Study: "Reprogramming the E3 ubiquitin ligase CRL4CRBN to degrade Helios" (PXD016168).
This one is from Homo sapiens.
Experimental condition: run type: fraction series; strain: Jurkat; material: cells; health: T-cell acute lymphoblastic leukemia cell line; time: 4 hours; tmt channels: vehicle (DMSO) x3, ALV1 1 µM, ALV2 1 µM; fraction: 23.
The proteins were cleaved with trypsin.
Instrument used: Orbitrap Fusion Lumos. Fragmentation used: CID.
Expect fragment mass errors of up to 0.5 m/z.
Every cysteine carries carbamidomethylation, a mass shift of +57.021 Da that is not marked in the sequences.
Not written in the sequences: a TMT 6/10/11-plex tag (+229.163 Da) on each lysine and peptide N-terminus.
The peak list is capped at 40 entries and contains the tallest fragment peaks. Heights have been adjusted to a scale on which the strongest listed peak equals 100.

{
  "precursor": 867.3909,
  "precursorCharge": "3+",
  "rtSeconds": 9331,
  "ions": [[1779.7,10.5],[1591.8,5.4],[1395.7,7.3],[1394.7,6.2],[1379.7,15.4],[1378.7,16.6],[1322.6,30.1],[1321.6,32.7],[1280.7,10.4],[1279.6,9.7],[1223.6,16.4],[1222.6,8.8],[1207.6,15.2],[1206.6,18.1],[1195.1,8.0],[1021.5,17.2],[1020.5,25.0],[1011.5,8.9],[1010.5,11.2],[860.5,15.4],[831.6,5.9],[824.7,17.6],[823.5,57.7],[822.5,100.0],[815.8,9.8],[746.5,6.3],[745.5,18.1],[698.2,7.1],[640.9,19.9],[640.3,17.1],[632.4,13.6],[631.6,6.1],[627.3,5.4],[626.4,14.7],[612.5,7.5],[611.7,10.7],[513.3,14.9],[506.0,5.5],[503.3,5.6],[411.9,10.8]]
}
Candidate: CIELDCWDGPDGMPVIYHGH (99%)
PTMs: only the fixed ones
Formula: C111[13C]4H167N28[15N]O34S3
Theoretical neutral mass: 2599.1497 Da
Taxon: Homo sapiens
Termini: one end was not made by the enzyme
Assigned peaks: y(7)++ 411.9, b(2) 503.3, y(9)++ 506.0, y(4) 513.3, y(11)++ 611.7, y(5) 626.4, y(5) iso1 627.3, y(12)-H2O++ 631.6, b(3) 632.4, y(12)++ 640.3, y(13)++ 698.2, b(4) 745.5, b(4) iso1 746.5, y(7) 822.5, y(7) iso1 823.5, b(5) 860.5, y(9) 1010.5, y(9) iso1 1011.5, b(6) 1020.5, b(6) iso1 1021.5, b(7) 1206.6, b(7) iso1 1207.6, y(11) 1222.6, y(12) 1279.6, b(8) 1321.6, b(8) iso1 1322.6, b(9) 1378.7, b(9) iso1 1379.7, y(13) 1394.7